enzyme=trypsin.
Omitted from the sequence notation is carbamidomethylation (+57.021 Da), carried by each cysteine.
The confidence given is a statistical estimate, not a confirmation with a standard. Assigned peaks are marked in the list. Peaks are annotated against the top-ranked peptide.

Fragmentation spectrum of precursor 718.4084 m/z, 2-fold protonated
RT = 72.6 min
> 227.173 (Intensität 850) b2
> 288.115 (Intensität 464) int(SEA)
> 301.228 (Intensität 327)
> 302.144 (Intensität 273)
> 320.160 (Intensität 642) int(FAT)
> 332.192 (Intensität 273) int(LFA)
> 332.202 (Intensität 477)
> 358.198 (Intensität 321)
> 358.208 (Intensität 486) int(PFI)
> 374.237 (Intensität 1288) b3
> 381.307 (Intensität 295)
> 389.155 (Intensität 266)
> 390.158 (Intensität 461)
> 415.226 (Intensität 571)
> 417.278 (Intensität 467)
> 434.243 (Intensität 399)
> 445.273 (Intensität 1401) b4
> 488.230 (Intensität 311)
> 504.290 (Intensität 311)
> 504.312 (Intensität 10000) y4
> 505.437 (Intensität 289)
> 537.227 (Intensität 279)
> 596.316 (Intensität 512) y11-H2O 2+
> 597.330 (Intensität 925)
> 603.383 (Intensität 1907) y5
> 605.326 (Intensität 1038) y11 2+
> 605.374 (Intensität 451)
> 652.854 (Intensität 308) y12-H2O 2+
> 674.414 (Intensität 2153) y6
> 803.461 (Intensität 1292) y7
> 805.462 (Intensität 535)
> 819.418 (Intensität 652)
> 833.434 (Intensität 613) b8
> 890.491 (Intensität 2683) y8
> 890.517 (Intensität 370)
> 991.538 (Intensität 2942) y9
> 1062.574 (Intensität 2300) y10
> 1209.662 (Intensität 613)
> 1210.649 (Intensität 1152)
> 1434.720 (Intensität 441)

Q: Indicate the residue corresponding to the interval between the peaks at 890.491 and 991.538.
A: The gap equals 101.047 and corresponds to threonine (T), which has a residue mass of 101.048.

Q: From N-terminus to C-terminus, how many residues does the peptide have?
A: Peptide length = 13 residues.

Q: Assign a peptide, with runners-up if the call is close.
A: ILFATSEAVPFIK
Reliability: 0.99

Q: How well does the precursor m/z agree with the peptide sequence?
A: Referenced to the computed m/z of 718.4134, the error is -7.0 ppm.

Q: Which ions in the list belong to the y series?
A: y4, y5, y6, y7, y8, y9, y10 and y11.

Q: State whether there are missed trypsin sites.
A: No.